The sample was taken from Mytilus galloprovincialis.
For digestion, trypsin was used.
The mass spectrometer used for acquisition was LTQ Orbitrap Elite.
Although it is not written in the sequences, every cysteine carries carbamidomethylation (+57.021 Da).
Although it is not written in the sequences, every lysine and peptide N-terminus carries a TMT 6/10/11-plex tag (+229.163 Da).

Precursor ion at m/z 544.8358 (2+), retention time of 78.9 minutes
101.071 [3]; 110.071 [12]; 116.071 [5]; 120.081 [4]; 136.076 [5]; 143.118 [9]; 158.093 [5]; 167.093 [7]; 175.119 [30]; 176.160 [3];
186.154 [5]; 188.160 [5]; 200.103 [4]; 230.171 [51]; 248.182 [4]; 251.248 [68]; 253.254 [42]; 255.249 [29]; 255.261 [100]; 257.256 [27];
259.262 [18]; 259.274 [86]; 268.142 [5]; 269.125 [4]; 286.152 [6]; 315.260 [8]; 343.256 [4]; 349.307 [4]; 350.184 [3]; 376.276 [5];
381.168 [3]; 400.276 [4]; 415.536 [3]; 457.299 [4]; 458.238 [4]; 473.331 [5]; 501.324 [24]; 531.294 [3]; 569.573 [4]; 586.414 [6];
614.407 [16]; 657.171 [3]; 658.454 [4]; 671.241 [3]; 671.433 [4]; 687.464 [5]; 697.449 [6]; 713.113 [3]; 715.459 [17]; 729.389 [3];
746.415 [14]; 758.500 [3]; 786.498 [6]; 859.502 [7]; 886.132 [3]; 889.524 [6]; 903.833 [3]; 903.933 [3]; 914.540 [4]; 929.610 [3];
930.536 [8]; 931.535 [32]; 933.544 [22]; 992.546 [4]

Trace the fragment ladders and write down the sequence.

Converting the precursor at m/z 544.8358 (2+) to neutral mass gives 1087.657 Da.

Here is the b series, read from the N-terminus and starting from a proton (1.007):
b1 343.256: +342.249 = L/I with the terminal +229.16
b2 400.276: +57.020 = G
b3 501.324: +101.048 = T
b4 614.407: +113.083 = L/I
b5 715.459: +101.052 = T
b6 786.498: +71.039 = A
b7 914.540: +128.042 = Q
Last b ion to MH+ minus water: 156.11 = R

Matched peptide: LGTLTAQR. Calculated mass: 1087.655 Da. The mass differences alone cannot distinguish L from I.

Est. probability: 0.98
Fragment ions: 230.171 (whole tag), 175.119 (y1+), 501.324 (b3+), 715.459 (b5+), 614.407 (b4+), 746.415 (y7+), 315.260 (a1+), 286.152 (y2-NH3+), 786.498 (b6+), 697.449 (b5-H2O+), 586.414 (a4+), 473.331 (a3+), 687.464 (a5+), 158.093 (y1-NH3+), 458.238 (y4-NH3+), 343.256 (b1+), 400.276 (b2+), 914.540 (b7+), 101.071 (immonium Q), 729.389 (y7-NH3+), 758.500 (a6+)